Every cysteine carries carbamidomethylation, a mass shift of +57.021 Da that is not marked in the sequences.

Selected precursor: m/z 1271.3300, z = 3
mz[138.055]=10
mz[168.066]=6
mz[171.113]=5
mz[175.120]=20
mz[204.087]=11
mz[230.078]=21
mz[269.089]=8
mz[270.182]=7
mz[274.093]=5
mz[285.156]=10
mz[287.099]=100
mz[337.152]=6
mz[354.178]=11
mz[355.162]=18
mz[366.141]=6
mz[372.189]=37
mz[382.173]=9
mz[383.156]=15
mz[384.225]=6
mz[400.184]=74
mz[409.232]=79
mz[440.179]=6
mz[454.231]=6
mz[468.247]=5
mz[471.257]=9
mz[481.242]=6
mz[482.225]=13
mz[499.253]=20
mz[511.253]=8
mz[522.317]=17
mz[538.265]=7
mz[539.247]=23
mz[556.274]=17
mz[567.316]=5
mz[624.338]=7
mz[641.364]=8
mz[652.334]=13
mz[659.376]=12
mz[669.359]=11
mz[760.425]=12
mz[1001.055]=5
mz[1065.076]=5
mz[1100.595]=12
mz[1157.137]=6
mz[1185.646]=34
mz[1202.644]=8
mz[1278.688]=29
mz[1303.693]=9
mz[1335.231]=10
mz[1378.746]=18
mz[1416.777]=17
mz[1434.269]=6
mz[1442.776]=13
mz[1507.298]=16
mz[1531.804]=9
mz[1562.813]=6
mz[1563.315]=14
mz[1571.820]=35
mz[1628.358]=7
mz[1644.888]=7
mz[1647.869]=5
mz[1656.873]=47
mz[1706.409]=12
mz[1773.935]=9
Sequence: DNGLVGIEEQSLWGLAELLELDLTSNQLTHLPHR as its M+1 isotope - 90%
Elemental formula: C168H268N46O55
Calculated mass: 3809.9588 Da
Explained intensity: 87%
Cleavages seen: 26 of 33
Source protein: Insulin-like growth factor-binding protein complex acid labile subunit (IGFALS, P35858)
Precursor neutral mass: 3810.968 Da (M+1 peak)
What each peak is:
| m/z | ion |
|---|---|
| 175.12 | y1 |
| 409.23 | y3 |
| 522.32 | y4 |
| 659.38 | y5 |
| 760.43 | y6 |
| 1202.64 | y10 |
| 1303.69 | y11 |
| 1416.78 | y12 |
| 1531.80 | y13 |
| 1644.89 | y14 |
| 1773.94 | y15 |
| 1065.08 | y18^2 |
| 1100.60 | y19^2 |
| 1157.14 | y20^2 |
| 1185.65 | y21^2 |
| 1278.69 | y22^2 |
| 1335.23 | y23^2 |
| 1378.75 | y24^2 |
| 1442.78 | y25^2 |
| 1507.30 | y26^2 |
| 1571.82 | y27^2 |
| 1628.36 | y28^2 |
| 1656.87 | y29^2 |
| 1706.41 | y30^2 |
| 230.08 | b2 |
| 287.10 | b3 |
| 400.18 | b4 |
| 499.25 | b5 |
| 556.27 | b6 |
| 669.36 | b7 |
| 1434.27 | y25-17^2 |
| 1562.81 | y27-18^2 |
| 1563.32 | y27-17^2 |
| 1647.87 | y29-18^2 |
| 269.09 | b3-18 |
| 382.17 | b4-18 |
| 383.16 | b4-17 |
| 481.24 | b5-18 |
| 482.23 | b5-17 |
| 538.27 | b6-18 |
| 539.25 | b6-17 |
| 372.19 | a4 |
| 471.26 | a5 |
| 641.36 | a7 |
| 171.11 | internal GL |
| 270.18 | internal GLV |
| 285.16 | internal NGL |
| 384.23 | internal NGLV |

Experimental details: The sample was obtained from Homo sapiens. Experimental condition: material: blood plasma. Protease: trypsin. Ion dissociation was performed by HCD.